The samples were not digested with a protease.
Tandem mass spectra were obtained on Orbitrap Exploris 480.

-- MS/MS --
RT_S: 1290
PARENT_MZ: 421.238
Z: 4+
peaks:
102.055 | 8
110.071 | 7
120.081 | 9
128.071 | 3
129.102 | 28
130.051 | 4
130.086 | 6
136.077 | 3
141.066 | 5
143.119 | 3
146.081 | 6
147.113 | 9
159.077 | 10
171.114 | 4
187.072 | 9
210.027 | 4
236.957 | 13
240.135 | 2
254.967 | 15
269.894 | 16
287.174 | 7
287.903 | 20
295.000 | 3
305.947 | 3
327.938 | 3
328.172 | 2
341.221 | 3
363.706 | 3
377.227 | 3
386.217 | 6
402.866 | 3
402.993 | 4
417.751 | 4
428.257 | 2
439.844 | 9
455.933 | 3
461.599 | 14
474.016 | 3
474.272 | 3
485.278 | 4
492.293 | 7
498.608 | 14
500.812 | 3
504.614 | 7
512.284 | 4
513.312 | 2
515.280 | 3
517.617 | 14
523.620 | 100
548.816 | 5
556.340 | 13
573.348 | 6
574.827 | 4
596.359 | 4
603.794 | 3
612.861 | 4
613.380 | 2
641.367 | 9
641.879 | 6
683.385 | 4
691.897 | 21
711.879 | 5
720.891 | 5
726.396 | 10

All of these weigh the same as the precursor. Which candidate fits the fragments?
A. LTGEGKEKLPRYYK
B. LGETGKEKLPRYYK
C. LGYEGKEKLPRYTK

B, i.e. LGETGKEKLPRYYK. How many b and y ions does each candidate match? 7 for A, 11 for B and 4 for C.

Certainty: secure
Peak labels: y1 at 147.113, y5 at 726.396, y5²⁺ at 363.706, y8²⁺ at 548.816, y9²⁺ at 612.861, y10²⁺ at 641.367, y11²⁺ at 691.897, y11³⁺ at 461.599, y12³⁺ at 504.614, y13³⁺ at 523.620, b2 at 171.114, y1-H2O at 129.102, y1-NH3 at 130.086, y11-NH3²⁺ at 683.385, a2 at 143.119, internal TGK at 287.174, immonium E at 102.055, immonium Y at 136.077